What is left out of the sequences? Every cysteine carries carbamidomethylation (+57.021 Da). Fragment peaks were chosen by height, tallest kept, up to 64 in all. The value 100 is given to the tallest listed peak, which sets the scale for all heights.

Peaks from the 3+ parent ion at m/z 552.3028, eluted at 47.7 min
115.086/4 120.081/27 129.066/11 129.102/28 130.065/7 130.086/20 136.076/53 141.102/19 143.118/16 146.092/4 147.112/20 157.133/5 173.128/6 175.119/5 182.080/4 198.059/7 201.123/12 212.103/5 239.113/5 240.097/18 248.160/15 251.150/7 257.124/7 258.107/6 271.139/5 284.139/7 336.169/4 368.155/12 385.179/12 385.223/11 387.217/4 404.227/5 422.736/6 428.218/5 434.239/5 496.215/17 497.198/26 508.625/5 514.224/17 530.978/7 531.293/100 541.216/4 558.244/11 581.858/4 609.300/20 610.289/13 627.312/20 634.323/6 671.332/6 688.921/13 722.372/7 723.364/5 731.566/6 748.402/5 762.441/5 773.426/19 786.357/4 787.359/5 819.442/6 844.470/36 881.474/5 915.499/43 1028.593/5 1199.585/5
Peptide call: QQQEILAAK[+114.0429]PWTK
ID confidence: 0.99
Modifications: a diglycine remnant of ubiquitin on K9; Elemental formula: C74H119N21O22; Calculated monoisotopic mass: 1653.8839 Da; Intensity explained: 61%; Backbone bonds with an ion: 11 of 12; From protein: COP9 signalosome complex subunit 5 (Cops5, O35864); Order not shown by the fragments: none
Ion assignments: y1 147.112, y2 248.160, y3 434.239, y4 531.293, y5 773.426, y5++ 387.217, y6 844.470, y6++ 422.736, y7 915.499, y8 1028.593, b2 257.124, b3 385.179, b4 514.224, b5 627.312, y1-H2O 129.102, y1-NH3 130.086, b2-H2O 239.113, b2-NH3 240.097, b3-NH3 368.155, b4-H2O 496.215, b4-NH3 497.198, b5-H2O 609.300, b5-NH3 610.289, b6-H2O 722.372, b6-NH3 723.364, internal-QE 258.107, internal-PW 284.139

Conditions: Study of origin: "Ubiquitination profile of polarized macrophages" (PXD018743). Source species: Mus musculus. The sample: material: macrophages; treatment: vehicle (PBS); extract: K-ε-GG ubiquitin remnant peptide enrichment. Proteolytic enzyme: trypsin. The instrument was Q Exactive, and the fragmentation method was HCD.